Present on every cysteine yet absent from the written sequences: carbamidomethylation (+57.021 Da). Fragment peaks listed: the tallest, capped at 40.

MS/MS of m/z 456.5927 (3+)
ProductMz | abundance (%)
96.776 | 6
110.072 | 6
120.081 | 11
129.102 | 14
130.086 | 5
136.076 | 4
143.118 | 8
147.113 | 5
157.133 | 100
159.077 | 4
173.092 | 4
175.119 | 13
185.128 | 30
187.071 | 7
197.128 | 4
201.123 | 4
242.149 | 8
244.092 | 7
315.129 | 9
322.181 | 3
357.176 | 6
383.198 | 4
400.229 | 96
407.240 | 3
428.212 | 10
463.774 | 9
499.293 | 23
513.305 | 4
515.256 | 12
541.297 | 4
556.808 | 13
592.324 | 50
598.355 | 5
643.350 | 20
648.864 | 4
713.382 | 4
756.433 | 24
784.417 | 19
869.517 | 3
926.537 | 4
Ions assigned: 157.133 is a2, 400.229 is y3, 592.324 is y11^2+, 185.128 is b2, 756.433 is y6, 499.293 is y9^2+, 643.350 is y5, 175.119 is y1, 556.808 is y10^2+, 515.256 is y4, 315.129 is int ADAG, 463.774 is y8^2+, 242.149 is int AGL, 244.092 is int DAG, 187.071 is int AD, 357.176 is int DAGL, 383.198 is y3-17, 648.864 is y12^2+, 926.537 is y8, 159.077 is int AD-28, 322.181 is y5^2+, 869.517 is y7
Candidate peptides: {"ALADAGLLKDPQR": "99%"}
Molecular formula: C59H102N18O19; Theoretical neutral mass: 1366.7569 Da; Precursor error: -0.4 ppm; Share of listed intensity explained: 79%; Cleavages seen: 11 of 12; Residues the ladder does not order: P11-Q12

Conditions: Sample details: organism: Synechococcus; treatment: cyanophage infection. Proteins were digested with trypsin. The fragmentation method was HCD, and the measurements were made on Q Exactive.